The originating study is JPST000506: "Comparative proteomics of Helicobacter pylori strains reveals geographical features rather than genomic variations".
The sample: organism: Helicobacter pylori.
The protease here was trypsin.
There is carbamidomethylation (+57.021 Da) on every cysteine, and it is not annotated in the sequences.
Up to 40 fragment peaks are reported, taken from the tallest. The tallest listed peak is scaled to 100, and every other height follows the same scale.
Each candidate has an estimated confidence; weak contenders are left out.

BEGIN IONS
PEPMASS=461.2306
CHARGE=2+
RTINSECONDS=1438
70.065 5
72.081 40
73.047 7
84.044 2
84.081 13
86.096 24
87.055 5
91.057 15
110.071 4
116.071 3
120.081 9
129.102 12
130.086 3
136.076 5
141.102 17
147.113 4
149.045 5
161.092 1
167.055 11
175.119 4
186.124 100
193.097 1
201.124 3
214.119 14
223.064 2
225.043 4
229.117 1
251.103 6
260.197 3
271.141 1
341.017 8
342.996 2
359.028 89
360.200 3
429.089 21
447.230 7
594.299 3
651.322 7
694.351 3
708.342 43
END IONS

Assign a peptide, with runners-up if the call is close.
1. GVGNFSGAGR, 0.95
2. GGVNFSGAGR, 0.05

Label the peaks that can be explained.
| m/z | ion |
|---|---|
| 186.124 | a3 |
| 708.342 | y7 |
| 72.081 | Imm-V |
| 214.119 | b3 |
| 129.102 | a2 |
| 120.081 | Imm-F |
| 447.230 | y5 |
| 87.055 | Imm-N |
| 175.119 | y1 |
| 360.200 | y4 |
| 594.299 | y6 |
| 271.141 | internal-VGN |

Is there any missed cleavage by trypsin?
Count: 0.

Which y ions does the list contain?
y1, y4, y5, y6 and y7.